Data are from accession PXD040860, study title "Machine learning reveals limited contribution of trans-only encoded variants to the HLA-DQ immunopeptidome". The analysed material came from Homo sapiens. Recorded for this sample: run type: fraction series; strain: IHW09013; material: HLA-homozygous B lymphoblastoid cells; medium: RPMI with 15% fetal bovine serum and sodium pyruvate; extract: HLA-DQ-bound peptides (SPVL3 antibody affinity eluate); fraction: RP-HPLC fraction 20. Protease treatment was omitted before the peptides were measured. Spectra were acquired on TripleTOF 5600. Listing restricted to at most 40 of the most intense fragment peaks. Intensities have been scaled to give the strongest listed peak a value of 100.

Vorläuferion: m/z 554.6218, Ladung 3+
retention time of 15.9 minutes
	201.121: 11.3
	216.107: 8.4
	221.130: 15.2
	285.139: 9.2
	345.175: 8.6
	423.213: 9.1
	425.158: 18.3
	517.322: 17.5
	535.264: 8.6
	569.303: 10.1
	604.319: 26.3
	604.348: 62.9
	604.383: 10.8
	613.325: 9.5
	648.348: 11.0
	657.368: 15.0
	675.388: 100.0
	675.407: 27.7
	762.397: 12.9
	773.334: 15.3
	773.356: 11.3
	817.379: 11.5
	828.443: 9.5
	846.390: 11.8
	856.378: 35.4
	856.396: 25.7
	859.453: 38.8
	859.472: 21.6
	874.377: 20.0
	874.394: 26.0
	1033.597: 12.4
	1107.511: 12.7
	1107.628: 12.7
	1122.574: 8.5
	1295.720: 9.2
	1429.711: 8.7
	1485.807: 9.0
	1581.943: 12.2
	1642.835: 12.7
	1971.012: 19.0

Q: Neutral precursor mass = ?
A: 1660.844 Da = 3 × (m/z − 1.00728).

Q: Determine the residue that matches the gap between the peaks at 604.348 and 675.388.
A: The separation is 71.040, consistent with alanine (A) at residue mass 71.037.

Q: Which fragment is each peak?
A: y6 = 675.388; y5 = 604.348; b8-H2O = 856.378; b8 = 874.394; y4 = 517.322; b7 = 773.334; y6-H2O = 657.368; a8 = 846.390; b2 = 201.121; b5 = 613.325; FH internal = 285.139; b13 = 1429.711

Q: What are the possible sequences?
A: LSFHQGCTIASQRLT - 0.99